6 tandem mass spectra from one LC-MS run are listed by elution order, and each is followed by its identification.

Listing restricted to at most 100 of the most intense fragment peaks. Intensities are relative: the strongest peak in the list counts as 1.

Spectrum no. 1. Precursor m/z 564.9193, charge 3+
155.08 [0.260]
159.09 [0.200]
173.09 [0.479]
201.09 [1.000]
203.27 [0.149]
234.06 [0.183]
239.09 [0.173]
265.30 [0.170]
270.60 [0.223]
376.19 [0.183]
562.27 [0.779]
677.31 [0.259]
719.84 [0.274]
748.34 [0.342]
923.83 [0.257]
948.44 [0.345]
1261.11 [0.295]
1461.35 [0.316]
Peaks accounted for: 376.19 y(3) | 562.27 y(4) | 677.31 y(5) | 748.34 y(6) | 159.09 Imm-W
Possible identities:
  QKEC[+57.0215]AQAEADWNSR (confidence 90%)
Mods: carbamidomethylation on C4
Protein match: Transketolase (HMPREF9195_01906, A0AA87TEG7)
Neutral mass: 1691.736 Da

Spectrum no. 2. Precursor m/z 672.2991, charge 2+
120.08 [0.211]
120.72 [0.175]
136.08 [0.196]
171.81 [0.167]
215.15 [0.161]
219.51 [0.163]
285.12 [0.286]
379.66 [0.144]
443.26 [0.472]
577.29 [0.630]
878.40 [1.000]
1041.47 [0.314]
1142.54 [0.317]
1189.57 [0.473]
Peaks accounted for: 577.29 y(5) | 878.40 y(7) | 1041.47 y(8) | 285.12 b(3)-H2O | 136.08 Imm-Y
Possible identities:
  NSTYWDSESVR (confidence 90%)
Mods: none
Protein match: Solute-binding protein family 5 domain-containing protein (HMPREF9195_01998, A0AA87TE60)
Neutral mass: 1342.584 Da

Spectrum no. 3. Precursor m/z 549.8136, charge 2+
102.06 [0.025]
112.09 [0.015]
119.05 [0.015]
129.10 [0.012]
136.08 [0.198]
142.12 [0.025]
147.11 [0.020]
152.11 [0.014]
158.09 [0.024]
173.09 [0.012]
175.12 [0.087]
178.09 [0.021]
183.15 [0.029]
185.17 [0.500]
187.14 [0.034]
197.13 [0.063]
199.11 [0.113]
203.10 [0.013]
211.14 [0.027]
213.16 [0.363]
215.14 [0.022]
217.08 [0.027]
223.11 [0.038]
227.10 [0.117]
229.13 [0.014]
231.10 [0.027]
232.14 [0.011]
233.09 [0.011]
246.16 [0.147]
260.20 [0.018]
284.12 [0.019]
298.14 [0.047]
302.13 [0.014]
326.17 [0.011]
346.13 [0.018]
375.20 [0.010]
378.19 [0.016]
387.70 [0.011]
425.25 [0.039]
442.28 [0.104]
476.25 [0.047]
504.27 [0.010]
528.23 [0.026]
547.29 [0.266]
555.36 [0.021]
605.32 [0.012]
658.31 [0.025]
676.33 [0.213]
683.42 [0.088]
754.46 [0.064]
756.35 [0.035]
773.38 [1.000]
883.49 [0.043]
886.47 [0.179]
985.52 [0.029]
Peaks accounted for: 175.12 y(1) | 246.16 y(2) | 375.20 y(3) | 476.25 y(4) | 547.29 y(5) | 676.33 y(6) | 773.38 y(7) | 886.47 y(8) | 213.16 b(2) | 158.09 y(1)-NH3 | 229.13 y(2)-NH3 | 658.31 y(6)-H2O | 756.35 y(7)-NH3 | 378.19 y(7)-H2O++ | 185.17 a(2) | 173.09 int AT | 183.15 int LP-CO | 199.11 int PE-CO | 203.10 int TE-CO | 211.14 int LP | 227.10 int PE | 231.10 int TE | 284.12 int EAT-H2O | 298.14 int PEA | 302.13 int EAT | 528.23 int PEATE | 102.06 Imm-E | 112.09 Imm-R-NH3
Possible identities:
  LVLPEATEAR (confidence 99%)
Mods: none
Protein match: Phosphate acetyltransferase (HMPREF9195_00377, A0AA87NUD3)
Neutral mass: 1097.613 Da

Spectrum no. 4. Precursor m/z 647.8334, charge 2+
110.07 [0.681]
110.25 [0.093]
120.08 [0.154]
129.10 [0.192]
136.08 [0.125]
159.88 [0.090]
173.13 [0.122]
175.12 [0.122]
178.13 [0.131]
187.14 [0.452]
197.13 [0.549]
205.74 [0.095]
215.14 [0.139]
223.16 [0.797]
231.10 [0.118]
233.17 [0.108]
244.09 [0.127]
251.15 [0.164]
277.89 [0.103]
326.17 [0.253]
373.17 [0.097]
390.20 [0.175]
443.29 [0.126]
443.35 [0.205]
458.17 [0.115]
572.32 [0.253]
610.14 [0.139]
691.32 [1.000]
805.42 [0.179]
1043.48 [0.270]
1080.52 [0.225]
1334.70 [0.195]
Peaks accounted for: 390.20 y(3) | 691.32 y(6) | 1080.52 y(9) | 215.14 b(2) | 129.10 y(1)-H2O | 373.17 y(3)-NH3 | 197.13 b(2)-H2O | 326.17 b(3)-H2O | 187.14 a(2) | 231.10 int TE | 244.09 int EN | 120.08 Imm-F
Possible identities:
  LTEFLTAENEK (confidence 90%)
Mods: none
Protein match: Dipeptidase (HMPREF9195_01926, A0AA87NL07)
Neutral mass: 1293.652 Da

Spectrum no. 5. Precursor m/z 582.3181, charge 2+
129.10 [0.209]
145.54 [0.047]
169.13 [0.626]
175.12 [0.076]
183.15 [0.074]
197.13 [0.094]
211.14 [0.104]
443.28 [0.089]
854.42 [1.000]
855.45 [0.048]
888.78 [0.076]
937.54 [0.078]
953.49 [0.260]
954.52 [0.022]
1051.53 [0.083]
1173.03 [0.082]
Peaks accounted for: 175.12 y(1) | 854.42 y(7) | 953.49 y(8) | 211.14 b(2) | 183.15 a(2) | 169.13 int PV-CO | 197.13 int PV
Possible identities:
  IPVSC[+57.0215]FIATR (confidence 90%)
Mods: carbamidomethylation on C5
Protein match: N-acetyltransferase domain-containing protein (HMPREF9195_02024, A0AA87NPA0)
Neutral mass: 1162.622 Da

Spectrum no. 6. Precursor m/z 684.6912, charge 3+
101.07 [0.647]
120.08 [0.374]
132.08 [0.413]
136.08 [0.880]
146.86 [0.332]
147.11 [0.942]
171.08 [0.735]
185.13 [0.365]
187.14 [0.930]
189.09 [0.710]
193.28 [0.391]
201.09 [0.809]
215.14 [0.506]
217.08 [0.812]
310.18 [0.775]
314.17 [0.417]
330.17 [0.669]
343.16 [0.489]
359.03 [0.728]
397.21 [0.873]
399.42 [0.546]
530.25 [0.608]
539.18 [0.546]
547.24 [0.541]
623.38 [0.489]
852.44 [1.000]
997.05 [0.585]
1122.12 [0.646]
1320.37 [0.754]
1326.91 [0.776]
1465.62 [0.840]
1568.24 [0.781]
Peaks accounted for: 147.11 y(1) | 310.18 y(2) | 397.21 y(3) | 623.38 y(5) | 852.44 y(8) | 217.08 b(2) | 330.17 b(3) | 530.25 b(5) | 189.09 a(2) | 314.17 int IAE | 101.07 Imm-Q | 136.08 Imm-Y
Possible identities:
  TDIAEITLTNQGGDIISYK (confidence 90%)
Mods: none
Protein match: Membrane protein insertase YidC (yidC, A0AA87TFL3)
Neutral mass: 2051.052 Da

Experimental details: The sample: material: cell pellet. The digestion used trypsin. The instrument used was Q Exactive.